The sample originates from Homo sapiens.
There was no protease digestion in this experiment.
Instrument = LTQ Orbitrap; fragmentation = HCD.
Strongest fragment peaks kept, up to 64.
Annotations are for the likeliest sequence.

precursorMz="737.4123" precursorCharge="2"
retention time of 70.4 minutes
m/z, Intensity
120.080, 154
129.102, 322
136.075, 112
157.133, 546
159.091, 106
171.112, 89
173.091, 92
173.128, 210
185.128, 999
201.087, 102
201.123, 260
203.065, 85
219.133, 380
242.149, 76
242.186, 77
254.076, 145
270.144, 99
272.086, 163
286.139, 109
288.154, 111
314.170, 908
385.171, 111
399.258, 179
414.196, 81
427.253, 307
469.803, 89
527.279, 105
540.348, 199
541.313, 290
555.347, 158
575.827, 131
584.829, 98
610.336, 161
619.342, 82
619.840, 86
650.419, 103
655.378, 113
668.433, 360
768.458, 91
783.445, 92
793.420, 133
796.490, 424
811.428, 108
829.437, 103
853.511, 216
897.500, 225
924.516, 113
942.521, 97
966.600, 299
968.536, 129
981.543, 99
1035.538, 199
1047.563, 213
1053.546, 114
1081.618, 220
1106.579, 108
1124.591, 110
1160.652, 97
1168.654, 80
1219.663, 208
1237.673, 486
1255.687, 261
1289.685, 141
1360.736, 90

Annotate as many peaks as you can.
157.133 is a2, 171.112 is GL internal, 173.091 is AE-CO internal, 185.128 is b2, 201.087 is AE internal, 201.123 is y2-H2O, 203.065 is DS internal, 219.133 is y2, 242.149 is IQ internal, 242.186 is IK internal, 286.139 is GLD internal, 288.154 is y3-H2O, 314.170 is b3, 399.258 is a4, 414.196 is QGLD internal, 427.253 is b4, 541.313 is b10²⁺, 555.347 is b5, 575.827 is b11-H2O²⁺, 584.829 is b11²⁺, 619.342 is b12-H2O²⁺, 619.840 is b12-H2O²⁺ isotope, 650.419 is b6-H2O, 668.433 is b6, 796.490 is b7, 853.511 is b8, 966.600 is b9, 1047.563 is y10, 1081.618 is b10, 1160.652 is y11, 1168.654 is b11, 1237.673 is b12-H2O, 1255.687 is b12, 1289.685 is y12, 1360.736 is y13

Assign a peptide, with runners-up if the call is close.
IAEIKIQGLDSSLS [0.99]

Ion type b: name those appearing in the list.
b2, b3, b4, b5, b6, b7, b8, b9, b10, b11 and b12.